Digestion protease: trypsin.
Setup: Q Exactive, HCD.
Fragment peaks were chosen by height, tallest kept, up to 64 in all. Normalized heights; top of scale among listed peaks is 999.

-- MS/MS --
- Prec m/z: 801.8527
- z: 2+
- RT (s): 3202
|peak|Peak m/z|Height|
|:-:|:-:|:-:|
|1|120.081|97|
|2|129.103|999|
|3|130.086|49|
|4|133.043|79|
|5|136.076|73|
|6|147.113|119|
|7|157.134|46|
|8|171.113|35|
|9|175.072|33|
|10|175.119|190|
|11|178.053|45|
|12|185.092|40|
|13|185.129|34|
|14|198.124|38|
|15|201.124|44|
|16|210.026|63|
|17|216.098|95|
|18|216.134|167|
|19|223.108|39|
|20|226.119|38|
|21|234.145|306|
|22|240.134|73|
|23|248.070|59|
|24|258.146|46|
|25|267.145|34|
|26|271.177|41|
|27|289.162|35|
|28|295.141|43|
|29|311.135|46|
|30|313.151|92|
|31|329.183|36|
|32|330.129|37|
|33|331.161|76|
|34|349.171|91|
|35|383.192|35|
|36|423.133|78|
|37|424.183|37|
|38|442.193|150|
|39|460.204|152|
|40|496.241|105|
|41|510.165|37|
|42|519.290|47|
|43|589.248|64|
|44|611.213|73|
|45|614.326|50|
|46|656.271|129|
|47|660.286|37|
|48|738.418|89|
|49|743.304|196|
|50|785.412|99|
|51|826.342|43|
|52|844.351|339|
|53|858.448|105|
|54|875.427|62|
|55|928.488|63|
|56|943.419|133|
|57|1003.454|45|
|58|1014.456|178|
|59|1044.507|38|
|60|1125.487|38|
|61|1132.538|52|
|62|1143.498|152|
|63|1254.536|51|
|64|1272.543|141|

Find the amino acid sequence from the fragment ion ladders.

The uncharged mass of the precursor at m/z 801.8527 (2+) is 1601.691 Da.

y series | from C-terminus | start H2O + H+ (19.018):
y1 147.113: +128.095 = K
y2 234.145: +87.032 = S
y3 349.171: +115.026 = D
y4 496.241: +147.070 = F
y5 656.271: +160.030 = C(+57.02)
y6 743.304: +87.033 = S
y7 844.351: +101.047 = T
y8 943.419: +99.068 = V
y9 1014.456: +71.037 = A
y10 1143.498: +129.042 = E
y11 1272.543: +129.045 = E
MH+ minus the last y ion: 330.16 = unidentified residues

In the b series, reading runs from the N-terminus and begins at a proton (1.007):
b? 331.161: +330.154 = unidentified residues
b? 460.204: +129.043 = E
b? 589.248: +129.044 = E
b? 660.286: +71.038 = A
b? 1254.536: +594.250 = unidentified residues
How far from the last b ion to MH+ minus water? 330.15 = unidentified residues

Sequence with mass gaps: {330.154}EEAVTSC[Carbamidomethyl]FDSK.

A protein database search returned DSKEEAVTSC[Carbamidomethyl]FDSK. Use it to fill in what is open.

DSK weighs 330.154, for the gap of 330.154.
Total: 1601.688 Da calculated, 1601.691 Da from the precursor.

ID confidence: 99%
Identified fragments:
* 147.113 = y1
* 234.145 = y2
* 349.171 = y3
* 496.241 = y4
* 656.271 = y5
* 743.304 = y6
* 844.351 = y7
* 943.419 = y8
* 1014.456 = y9
* 1143.498 = y10
* 1272.543 = y11
* 331.161 = b3
* 460.204 = b4
* 589.248 = b5
* 660.286 = b6
* 1254.536 = b11
* 129.103 = y1-H2O
* 130.086 = y1-NH3
* 216.134 = y2-H2O
* 826.342 = y7-H2O
* 1125.487 = y10-H2O
* 313.151 = b3-H2O
* 442.193 = b4-H2O
* 175.072 = a2
* 171.113 = internal-AV
* 201.124 = internal-VT
* 240.134 = internal-KE-H2O
* 248.070 = internal-SC[Carbamidomethyl]
* 258.146 = internal-KE
* 330.129 = internal-EEA
* 423.133 = internal-C[Carbamidomethyl]FD
* 510.165 = internal-SC[Carbamidomethyl]FD
* 120.081 = imm(F)
* 133.043 = imm(C(cam))